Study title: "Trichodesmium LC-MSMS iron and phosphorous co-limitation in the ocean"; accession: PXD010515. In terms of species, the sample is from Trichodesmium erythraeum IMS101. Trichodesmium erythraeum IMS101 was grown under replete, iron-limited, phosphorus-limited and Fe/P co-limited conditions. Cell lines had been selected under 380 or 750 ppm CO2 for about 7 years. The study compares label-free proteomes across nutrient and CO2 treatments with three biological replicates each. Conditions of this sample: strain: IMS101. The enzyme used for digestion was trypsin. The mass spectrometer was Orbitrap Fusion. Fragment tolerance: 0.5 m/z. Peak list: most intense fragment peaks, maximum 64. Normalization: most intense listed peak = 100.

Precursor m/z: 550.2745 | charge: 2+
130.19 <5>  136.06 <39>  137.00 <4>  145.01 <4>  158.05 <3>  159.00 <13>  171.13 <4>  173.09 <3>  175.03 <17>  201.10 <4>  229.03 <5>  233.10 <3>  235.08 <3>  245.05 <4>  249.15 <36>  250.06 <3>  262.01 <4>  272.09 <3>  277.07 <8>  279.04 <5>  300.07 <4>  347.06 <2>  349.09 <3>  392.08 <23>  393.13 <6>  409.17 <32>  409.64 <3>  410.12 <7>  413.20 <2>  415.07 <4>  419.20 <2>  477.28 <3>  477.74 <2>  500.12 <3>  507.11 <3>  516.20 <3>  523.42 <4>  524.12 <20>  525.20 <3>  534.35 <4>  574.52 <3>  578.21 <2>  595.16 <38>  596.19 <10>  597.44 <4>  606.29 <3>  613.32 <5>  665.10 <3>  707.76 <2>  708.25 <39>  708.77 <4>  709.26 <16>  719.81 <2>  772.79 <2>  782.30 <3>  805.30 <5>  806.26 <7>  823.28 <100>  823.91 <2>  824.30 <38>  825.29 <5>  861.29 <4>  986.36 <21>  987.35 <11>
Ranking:
* LYDLADFSR: very strong, 99%
Calculated mass: 1098.5346 Da | Matched intensity: 68% | Bond coverage: 8 of 8 | From protein: Polysaccharide pyruvyl transferase domain-containing protein (Tery_3237, Q10ZH2) | Protein positions: 341-349
Peaks accounted for: 136.06 [Imm-Y], 158.05 [y1-NH3], 175.03 [y1], 245.05 [y2-NH3], 249.15 [a2], 262.01 [y2], 277.07 [b2], 392.08 [b3], 393.13 [b3 iso1], 409.17 [y3], 507.11 [y4-NH3], 524.12 [y4], 525.20 [y4 iso1], 578.21 [y5-NH3], 595.16 [y5], 596.19 [y5 iso1], 708.25 [y6], 805.30 [y7-H2O], 806.26 [y7-NH3], 823.28 [y7], 986.36 [y8], 987.35 [y8 iso1]